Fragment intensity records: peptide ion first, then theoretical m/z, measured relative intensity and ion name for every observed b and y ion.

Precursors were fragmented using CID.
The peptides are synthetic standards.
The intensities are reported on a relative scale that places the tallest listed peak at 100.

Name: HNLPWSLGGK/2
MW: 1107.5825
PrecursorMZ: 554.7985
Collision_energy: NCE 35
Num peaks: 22
204.134 2 y2
252.109 44 b2
261.156 9 y3
365.193 26 b3
368.182 1 b6++
372.706 1 y7++
374.240 6 y4
424.724 1 b7++
453.235 1 b8++
461.272 8 y5
462.246 2 b4
481.746 1 b9++
486.269 1 y9++
647.351 3 y6
648.325 5 b5
735.357 3 b6
744.404 100 y7
848.441 9 b7
857.488 67 y8
905.463 4 b8
962.484 4 b9
971.531 59 y9

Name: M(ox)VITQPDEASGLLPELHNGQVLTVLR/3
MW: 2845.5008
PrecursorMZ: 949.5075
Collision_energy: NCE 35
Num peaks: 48
288.203 3 y2
301.205 1 y5++
360.195 100 b3
387.271 3 y3
443.279 21 y8++
461.243 28 b4
488.319 8 y4
500.301 2 y9++
568.830 8 y10++
589.301 69 b5
601.403 8 y5
625.372 12 y11++
686.354 4 b6
689.894 2 y12++
700.472 6 y6
801.381 3 b7
828.530 4 y7
851.504 9 y15++
880.015 33 y16++
885.552 10 y8
923.531 40 y17++
924.464 35 b17++
930.424 7 b8
999.595 22 y9
1001.461 6 b9
1074.026 2 b20++
1088.493 4 b10
1123.560 5 b21++
1136.653 17 y10
1145.514 5 b11
1180.102 2 b22++
1249.738 7 y11
1258.598 11 b12
1280.160 1 b24++
1336.702 2 b25++
1350.240 2 y25++
1371.682 19 b13
1378.780 1 y12
1468.735 1 b14
1475.833 54 y13
1588.917 8 y14
1597.778 1 b15
1702.001 1 y15
1710.862 1 b16
1759.022 1 y16
1846.055 1 y17
1847.921 1 b17
1917.092 1 y18

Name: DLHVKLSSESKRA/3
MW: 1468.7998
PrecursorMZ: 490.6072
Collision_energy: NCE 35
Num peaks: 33
229.118 4 b2
231.145 15 y4++
233.126 1 b4++
246.156 4 y2
295.666 3 y5++
339.182 12 y6++
353.716 2 b6++
366.177 32 b3
374.251 11 y3
382.698 11 y7++
397.232 6 b7++
439.241 15 y8++
440.748 10 b8++
461.283 51 y4
465.246 14 b4
503.288 48 y9++
505.269 4 b9++
548.785 2 b10++
552.822 81 y10++
590.326 14 y5
593.341 5 b5
612.833 7 b11++
621.352 100 y11++
677.358 15 y6
706.425 4 b6
764.390 11 y7
793.457 2 b7
877.474 8 y8
880.489 1 b8
1005.569 4 y9
1009.531 4 b9
1096.563 1 b10
1104.637 1 y10

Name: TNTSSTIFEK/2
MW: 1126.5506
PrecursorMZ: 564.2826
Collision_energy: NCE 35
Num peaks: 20
216.098 38 b2
276.155 4 y2
317.146 14 b3
319.181 1 y5++
404.178 6 b4
406.213 1 y7++
423.224 22 y3
456.737 3 y8++
491.210 1 b5
513.759 6 y9++
536.308 7 y4
592.257 4 b6
637.356 10 y5
705.341 4 b7
724.388 28 y6
811.420 57 y7
852.410 1 b8
912.467 100 y8
981.452 5 b9
1026.510 2 y9

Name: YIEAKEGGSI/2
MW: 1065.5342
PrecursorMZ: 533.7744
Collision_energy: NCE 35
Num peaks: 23
219.134 1 y2
276.155 1 y3
277.155 29 b2
303.168 1 b5++
331.179 1 y7++
333.177 1 y4
367.690 1 b6++
395.701 1 y8++
396.200 1 b7++
406.197 8 b3
452.243 2 y9++
462.219 2 y5
468.227 2 b9++
477.234 5 b4
590.314 9 y6
605.329 2 b5
661.352 20 y7
734.372 1 b6
790.394 100 y8
791.393 36 b7
848.415 1 b8
903.478 2 y9
935.447 3 b9

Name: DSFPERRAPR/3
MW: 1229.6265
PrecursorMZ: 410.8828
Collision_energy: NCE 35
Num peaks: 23
172.108 1 y3++
175.119 6 y1
203.066 2 b2
250.159 5 y4++
272.172 2 y2
328.209 100 y5++
350.135 7 b3
366.669 5 b6++
392.730 5 y6++
441.257 20 y7++
444.720 4 b7++
447.187 3 b4
480.238 2 b8++
499.310 4 y4
514.791 5 y8++
528.765 4 b9++
558.307 5 y9++
576.230 5 b5
655.411 1 y5
732.331 1 b6
784.454 1 y6
881.506 1 y7
888.432 1 b7

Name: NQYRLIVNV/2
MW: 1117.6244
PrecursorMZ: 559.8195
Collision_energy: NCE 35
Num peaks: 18
232.129 42 y2
243.109 13 b2
331.198 39 y3
338.182 1 b5++
357.237 3 y6++
394.724 6 b6++
406.172 5 b3
444.259 24 b7++
444.282 24 y4
501.280 66 b8++
562.273 1 b4
675.357 11 b5
713.467 7 y6
788.441 88 b6
876.530 27 y7
887.510 100 b7
1001.553 3 b8
1004.589 1 y8

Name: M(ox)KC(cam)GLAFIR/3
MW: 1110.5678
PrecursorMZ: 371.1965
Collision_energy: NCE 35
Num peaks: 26
138.572 1 b2++
144.605 1 y2++
175.119 5 y1
218.139 27 y3++
218.588 27 b3++
247.099 2 b4++
253.658 42 y4++
276.138 2 b2
288.203 37 y2
303.641 57 b5++
310.200 2 y5++
339.159 63 b6++
412.693 7 b7++
418.726 5 y7++
435.271 96 y3
436.168 26 b3
469.235 1 b8++
482.773 10 y8++
493.190 14 b4
506.309 100 y4
606.274 26 b5
619.393 1 y5
676.414 1 y6
677.311 9 b6
824.379 1 b7
836.445 1 y7